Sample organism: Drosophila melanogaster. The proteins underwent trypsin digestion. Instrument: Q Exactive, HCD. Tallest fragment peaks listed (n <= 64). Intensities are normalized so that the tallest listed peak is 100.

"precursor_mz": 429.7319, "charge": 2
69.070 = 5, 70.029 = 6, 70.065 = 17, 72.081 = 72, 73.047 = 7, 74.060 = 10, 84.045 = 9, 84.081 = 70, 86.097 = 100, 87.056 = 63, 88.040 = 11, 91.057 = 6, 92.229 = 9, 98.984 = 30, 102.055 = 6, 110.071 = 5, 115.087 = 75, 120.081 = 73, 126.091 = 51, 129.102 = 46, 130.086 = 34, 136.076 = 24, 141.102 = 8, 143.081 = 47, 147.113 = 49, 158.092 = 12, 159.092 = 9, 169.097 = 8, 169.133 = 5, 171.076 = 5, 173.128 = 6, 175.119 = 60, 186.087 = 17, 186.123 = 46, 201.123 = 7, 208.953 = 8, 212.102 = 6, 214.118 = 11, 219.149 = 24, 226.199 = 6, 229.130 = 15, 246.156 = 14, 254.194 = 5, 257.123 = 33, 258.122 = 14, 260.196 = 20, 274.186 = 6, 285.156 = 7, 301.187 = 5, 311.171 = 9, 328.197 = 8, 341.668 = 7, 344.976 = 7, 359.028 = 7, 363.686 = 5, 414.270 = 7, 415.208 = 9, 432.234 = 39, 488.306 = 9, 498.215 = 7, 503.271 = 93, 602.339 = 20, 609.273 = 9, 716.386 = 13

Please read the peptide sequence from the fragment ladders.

The 2+ precursor at m/z 429.7319 corresponds to a neutral mass of 857.449 Da.

y ladder from the C-terminus, baseline water + proton = 19.018:
y1 175.119: +156.101 = R
y2 246.156: +71.037 = A
y3 432.234: +186.078 = W
y4 503.271: +71.037 = A
y5 602.339: +99.068 = V
y6 716.386: +114.047 = N
Subtracting the last y ion from MH+: 142.07 = a mass that would fit A + A

b series | from N-terminus | start H+ (1.007):
b2 143.081: +142.074 = a mass that would fit A + A
b3 257.123: +114.042 = N

Sequence with mass gaps: <142.074>NVAWAR.

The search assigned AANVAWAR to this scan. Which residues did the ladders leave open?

Gap 142.074 -> AA (142.074)
Its calculated mass is 857.451 Da, and the precursor gives 857.449.

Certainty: almost certain, 99%
Explained peaks:
503.271,y4
115.087,a2
72.081,V immonium
87.056,N immonium
175.119,y1
143.081,b2
432.234,y3
257.123,b3
602.339,y5
229.130,a3
246.156,y2
716.386,y6
158.092,y1-NH3
159.092,W immonium
415.208,y3-NH3
285.156,int ANV